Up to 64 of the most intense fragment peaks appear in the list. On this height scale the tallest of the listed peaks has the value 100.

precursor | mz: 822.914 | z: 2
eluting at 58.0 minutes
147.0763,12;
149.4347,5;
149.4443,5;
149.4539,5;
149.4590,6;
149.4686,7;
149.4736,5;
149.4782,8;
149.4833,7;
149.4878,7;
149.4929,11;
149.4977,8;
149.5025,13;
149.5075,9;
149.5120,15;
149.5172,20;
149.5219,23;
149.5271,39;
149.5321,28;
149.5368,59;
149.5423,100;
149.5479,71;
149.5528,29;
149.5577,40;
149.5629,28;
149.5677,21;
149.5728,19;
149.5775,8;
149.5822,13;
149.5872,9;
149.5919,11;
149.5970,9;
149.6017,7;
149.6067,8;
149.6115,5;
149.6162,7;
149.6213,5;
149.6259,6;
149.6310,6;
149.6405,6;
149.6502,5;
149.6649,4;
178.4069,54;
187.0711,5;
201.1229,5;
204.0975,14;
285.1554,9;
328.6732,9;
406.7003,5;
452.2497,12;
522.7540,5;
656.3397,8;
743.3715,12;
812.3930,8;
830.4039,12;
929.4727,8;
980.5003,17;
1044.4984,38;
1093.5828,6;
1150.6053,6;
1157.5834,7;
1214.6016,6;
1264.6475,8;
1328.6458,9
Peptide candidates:
1) [+304.2071]-M[+15.9949]FGSSVDLGNLGQ [99%]
Mods: a TMTpro tag on the N-terminus and oxidation on M1; Elemental formula: C64[13C]7H114N16[15N]2O24S; Explained intensity: 19%; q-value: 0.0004; Organism: Homo sapiens; Neutral mass: 1643.813 Da
Peak identities: 1044.50 is b7+, 980.50 is b7-CH4SO+, 204.10 is y2+, 147.08 is y1+, 452.25 is b1+, 743.37 is b4+, 830.40 is b5+, 1328.65 is b10+, 656.34 is b3+, 1264.65 is b10-CH4SO+, 812.39 is b5-H2O+, 929.47 is b6+, 1157.58 is b8+, 1214.60 is b9+, 1093.58 is b8-CH4SO+, 1150.61 is b9-CH4SO+, 187.07 is y2-NH3+

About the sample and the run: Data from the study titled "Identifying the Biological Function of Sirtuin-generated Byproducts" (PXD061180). Sample organism: Homo sapiens. Protease: trypsin. Fragmentation was carried out by HCD, with Orbitrap Fusion Lumos as the instrument.